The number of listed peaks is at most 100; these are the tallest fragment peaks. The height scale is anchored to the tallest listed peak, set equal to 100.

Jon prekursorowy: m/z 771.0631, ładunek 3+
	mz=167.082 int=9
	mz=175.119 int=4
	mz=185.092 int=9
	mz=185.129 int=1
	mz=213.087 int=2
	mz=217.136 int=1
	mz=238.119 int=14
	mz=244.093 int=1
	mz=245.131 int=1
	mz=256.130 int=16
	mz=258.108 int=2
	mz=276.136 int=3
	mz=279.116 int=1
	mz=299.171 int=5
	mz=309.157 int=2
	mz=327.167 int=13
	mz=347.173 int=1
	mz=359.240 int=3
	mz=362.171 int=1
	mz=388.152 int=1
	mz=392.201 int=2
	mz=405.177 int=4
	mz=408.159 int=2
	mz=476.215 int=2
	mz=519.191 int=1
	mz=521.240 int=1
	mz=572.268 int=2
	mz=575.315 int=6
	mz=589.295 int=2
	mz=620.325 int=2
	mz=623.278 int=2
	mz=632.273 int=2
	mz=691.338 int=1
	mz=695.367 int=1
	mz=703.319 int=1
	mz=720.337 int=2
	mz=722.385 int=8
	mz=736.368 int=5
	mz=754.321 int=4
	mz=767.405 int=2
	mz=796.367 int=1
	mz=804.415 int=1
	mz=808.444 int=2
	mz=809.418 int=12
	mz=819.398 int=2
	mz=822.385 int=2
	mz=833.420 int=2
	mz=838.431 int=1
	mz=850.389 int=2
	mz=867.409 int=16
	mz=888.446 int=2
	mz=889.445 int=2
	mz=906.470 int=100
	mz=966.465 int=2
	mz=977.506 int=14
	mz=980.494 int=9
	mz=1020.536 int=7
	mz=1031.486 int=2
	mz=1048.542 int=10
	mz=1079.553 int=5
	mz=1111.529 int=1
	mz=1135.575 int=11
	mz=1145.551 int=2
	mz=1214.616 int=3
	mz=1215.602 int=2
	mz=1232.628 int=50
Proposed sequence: LAFQEFMIVPSAAPSFSEALR (prob. 99%)
Mods: none; Theoretical neutral mass: 2310.1718 Da; Precursor neutral mass: 2310.167 Da; Stretches of unproven order: L1-A2, F3-E5, S17-E18, A19-L20
Fragment annotation: 175.119 y1 | 359.240 y3 | 575.315 y5 | 722.385 y6 | 809.418 y7 | 906.470 y8 | 977.506 y9 | 1048.542 y10 | 1135.575 y11 | 1232.628 y12 | 185.129 b2 | 589.295 b5 | 736.368 b6 | 867.409 b7 | 980.494 b8 | 1079.553 b9 | 889.445 y8-NH3 | 1214.616 y12-H2O | 1215.602 y12-NH3 | 572.268 b5-NH3 | 850.389 b7-NH3 | 167.082 internal PS-H2O | 185.092 internal PS | 217.136 internal MI-CO | 238.119 internal PSA-H2O | 245.131 internal MI | 256.130 internal PSA | 258.108 internal QE | 276.136 internal FQ | 279.116 internal FM | 327.167 internal PSAA | 347.173 internal AFQ | 392.201 internal FMI | 405.177 internal FQE | 408.159 internal EFM | 476.215 internal AFQE | 521.240 internal EFMI

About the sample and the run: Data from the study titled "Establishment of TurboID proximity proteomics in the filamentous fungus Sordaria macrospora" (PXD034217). The sample was prepared from Sordaria macrospora. Recorded for this sample: material: mycelium; medium: Sordaria Westergaard's medium with 50 nM biotin and 40 mg/L arginine; time: 4 days growth; treatment: biotin boost 10 µM, 30 min; extract: biotin affinity purification (Strep-Tactin). Proteolytic enzyme: trypsin. Data acquired on Q Exactive HF. The software merged each recognised isotope cluster into one peak at charge 1.